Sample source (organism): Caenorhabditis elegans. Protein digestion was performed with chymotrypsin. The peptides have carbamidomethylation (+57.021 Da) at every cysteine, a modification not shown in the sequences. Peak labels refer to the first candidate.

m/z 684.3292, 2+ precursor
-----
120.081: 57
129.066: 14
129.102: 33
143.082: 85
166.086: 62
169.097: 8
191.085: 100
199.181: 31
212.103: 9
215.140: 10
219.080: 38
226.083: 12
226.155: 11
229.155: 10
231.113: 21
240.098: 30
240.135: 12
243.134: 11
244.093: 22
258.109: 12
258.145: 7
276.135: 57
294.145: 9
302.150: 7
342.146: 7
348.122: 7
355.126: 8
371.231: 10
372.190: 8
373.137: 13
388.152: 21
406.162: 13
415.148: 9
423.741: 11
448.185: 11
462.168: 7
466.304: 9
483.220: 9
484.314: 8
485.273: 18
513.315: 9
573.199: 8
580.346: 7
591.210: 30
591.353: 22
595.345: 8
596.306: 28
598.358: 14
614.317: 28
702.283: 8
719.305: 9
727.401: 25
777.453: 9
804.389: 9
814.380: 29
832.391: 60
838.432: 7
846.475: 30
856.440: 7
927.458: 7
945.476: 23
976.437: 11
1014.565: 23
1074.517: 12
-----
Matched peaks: 166.09: y1, 294.15: y2, 777.45: y6, 219.08: b2, 348.12: b3, 462.17: b4, 591.21: b5, 719.31: b6, 832.39: b7, 945.48: b8, 1074.52: b9, 276.14: y2-18, 406.16: y3-17, 573.20: b5-18, 702.28: b6-17, 814.38: b7-18, 927.46: b8-18, 191.09: a2, 804.39: a7, 355.13: internal ENE-18, 371.23: internal EKL, 372.19: internal NEK, 373.14: internal ENE, 484.31: internal EKLI, 485.27: internal NEKL, 120.08: immonium F
Ranked matches: {"SMENEKLIEQF": 0.99}
Chemical formula: C59H94N14O21S | Theoretical neutral mass: 1366.6439 Da | Backbone bonds with an ion: 9 of 10 | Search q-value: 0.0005